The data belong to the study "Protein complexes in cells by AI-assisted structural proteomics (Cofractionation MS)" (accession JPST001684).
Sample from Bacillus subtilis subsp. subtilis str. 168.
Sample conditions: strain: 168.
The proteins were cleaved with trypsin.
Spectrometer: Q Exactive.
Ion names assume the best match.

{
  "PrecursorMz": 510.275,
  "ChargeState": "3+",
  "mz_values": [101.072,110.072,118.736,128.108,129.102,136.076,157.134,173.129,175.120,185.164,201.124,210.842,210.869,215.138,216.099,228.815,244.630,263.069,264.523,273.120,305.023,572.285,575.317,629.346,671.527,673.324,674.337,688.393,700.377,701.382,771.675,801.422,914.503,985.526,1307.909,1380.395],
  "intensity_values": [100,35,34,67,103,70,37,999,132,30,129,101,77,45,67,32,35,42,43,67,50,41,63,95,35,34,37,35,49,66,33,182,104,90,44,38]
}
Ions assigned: 629.346 -> y4; 700.377 -> y5 +A; 801.422 -> y6 +T; 914.503 -> y7 +L; 201.124 -> b2 +TV; 129.102 -> y1-18; 173.129 -> a2; 215.138 -> internal LT; 216.099 -> internal TN; 273.120 -> internal TNG; 136.076 -> imm(Y)
Assignment: TVTNGAALTAYYRK, probability 90%
Molecular formula: C68H109N19O21 | Explained intensity: 59% | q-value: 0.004 | Source protein: Surfactin synthase subunit 1 (srfAA, P27206) | Position in protein: 677-690 | Observed mass: 1527.803 Da | Residues whose order the peaks leave open: T1-V2, T3-A7, Y11-K14